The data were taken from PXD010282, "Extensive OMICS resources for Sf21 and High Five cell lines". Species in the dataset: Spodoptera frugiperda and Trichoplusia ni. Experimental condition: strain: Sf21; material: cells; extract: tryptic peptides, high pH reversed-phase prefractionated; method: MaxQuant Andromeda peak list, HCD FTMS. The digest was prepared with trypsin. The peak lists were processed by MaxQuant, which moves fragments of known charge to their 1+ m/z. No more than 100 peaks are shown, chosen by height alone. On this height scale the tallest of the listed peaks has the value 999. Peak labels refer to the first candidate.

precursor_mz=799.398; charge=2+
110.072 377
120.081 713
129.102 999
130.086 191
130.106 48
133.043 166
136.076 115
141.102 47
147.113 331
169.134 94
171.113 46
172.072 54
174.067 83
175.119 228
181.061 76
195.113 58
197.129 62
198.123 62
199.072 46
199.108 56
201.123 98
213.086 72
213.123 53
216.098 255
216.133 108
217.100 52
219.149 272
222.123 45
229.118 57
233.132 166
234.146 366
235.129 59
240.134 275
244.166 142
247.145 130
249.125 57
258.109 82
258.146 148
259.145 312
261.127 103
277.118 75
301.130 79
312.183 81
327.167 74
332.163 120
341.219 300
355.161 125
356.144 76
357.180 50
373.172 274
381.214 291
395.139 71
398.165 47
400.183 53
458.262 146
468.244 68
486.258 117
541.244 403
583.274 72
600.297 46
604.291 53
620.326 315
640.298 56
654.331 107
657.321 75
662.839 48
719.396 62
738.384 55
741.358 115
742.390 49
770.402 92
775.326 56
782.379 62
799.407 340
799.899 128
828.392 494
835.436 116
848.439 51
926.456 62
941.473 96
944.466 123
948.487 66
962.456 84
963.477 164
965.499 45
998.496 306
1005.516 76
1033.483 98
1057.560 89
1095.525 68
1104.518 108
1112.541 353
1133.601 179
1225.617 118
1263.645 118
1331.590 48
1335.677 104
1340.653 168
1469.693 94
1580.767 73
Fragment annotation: F immonium (120.08), y1-H2O (129.10), y1-NH3 (130.09), y1-H2O M+1 (130.11), C(cam) immonium (133.04), y1 (147.11), GI internal (171.11), NG internal (172.07), IS internal (201.12), y2-H2O (216.13), DI internal (229.12), y2 (234.15), b2-H2O (240.13), b2 (258.15), b3-H2O (355.16), b3-NH3 (356.14), b3 (373.17), y3 (381.21), C(cam)FS internal (395.14), DING internal (400.18), a4 (458.26), b4-H2O (468.24), b4 (486.26), y4 (541.24), b5-NH3 (583.27), b5 (600.30), b6-NH3 (640.30), y5 (654.33), b6 (657.32), y6 (741.36), b7 (770.40), y7 (828.39), b9-H2O (926.46), y8 (941.47), b9 (944.47), y9 (998.50), b10 (1057.56), y10-NH3 (1095.53), y10 (1112.54), y11 (1225.62), y12 (1340.65), y13 (1469.69)
Possible sequences:
1. KEDINGISSLC(cam)FSK | very strong, 99%
Modified residues: carbamidomethylation on C11 | Chemical formula: C68H112N18O24S | Intensity explained: 55% | Backbone bonds with an ion: 13 of 13 | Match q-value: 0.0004